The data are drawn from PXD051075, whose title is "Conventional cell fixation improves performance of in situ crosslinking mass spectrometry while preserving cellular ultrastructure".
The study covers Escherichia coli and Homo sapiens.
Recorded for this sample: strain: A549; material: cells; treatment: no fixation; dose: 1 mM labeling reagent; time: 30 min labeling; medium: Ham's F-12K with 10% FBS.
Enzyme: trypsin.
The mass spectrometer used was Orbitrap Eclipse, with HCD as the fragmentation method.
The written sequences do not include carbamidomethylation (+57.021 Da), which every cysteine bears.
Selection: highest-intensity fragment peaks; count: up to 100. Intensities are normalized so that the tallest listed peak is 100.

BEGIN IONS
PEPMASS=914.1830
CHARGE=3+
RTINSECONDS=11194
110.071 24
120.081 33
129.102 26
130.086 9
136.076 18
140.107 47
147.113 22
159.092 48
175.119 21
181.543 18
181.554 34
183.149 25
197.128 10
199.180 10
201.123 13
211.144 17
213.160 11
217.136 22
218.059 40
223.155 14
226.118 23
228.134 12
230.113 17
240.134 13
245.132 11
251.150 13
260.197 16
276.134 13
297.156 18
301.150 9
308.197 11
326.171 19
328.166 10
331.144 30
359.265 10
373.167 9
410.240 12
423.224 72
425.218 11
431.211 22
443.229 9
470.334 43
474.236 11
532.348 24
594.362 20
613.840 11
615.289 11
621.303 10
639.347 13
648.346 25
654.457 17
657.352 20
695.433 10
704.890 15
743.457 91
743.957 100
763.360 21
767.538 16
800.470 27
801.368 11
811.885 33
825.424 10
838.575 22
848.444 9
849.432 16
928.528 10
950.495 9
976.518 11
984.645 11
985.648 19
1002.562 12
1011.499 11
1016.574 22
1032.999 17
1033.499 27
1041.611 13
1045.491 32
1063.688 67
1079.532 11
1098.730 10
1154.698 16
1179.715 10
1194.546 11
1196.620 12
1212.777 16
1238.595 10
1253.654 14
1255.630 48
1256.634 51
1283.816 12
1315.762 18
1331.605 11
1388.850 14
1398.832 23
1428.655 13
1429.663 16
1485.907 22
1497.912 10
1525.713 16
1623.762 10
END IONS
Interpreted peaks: y13^2+ isotope = 743.957; y13^2+ = 743.457; DPLP internal = 423.224; y9 = 1063.688; b10 isotope = 1256.634; immonium W = 159.092; b10 = 1255.630; y4 = 470.334; b8 = 1045.491; y1-18 = 129.102; y9^2+ = 532.348; a2 = 217.136; y1 = 147.113; b3 = 431.211; y13 = 1485.907; y7 = 838.575; PQAIK[Propionyl] internal = 594.362; DPL internal = 326.171; PQA internal = 297.156; y5 = 654.457; y6 = 767.538; y2 = 260.197; y12 = 1388.850; PQAI internal = 410.240; b2 = 245.132; PLP internal = 308.197; b10-17 = 1238.595; y1-17 = 130.086
Best candidate: MIWWANKDPLPPLDPQAIK[Propionyl]PILK - 90%
Elemental formula: C132H206N30O31S; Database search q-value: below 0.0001; Protein: Stalled ribosome sensor GCN1 (GCN1, Q92616); Organism: Homo sapiens; Residues the ladder does not order: M1-I2, W4-D8, P9-L10, P12-D14, P15-Q16, P20-I21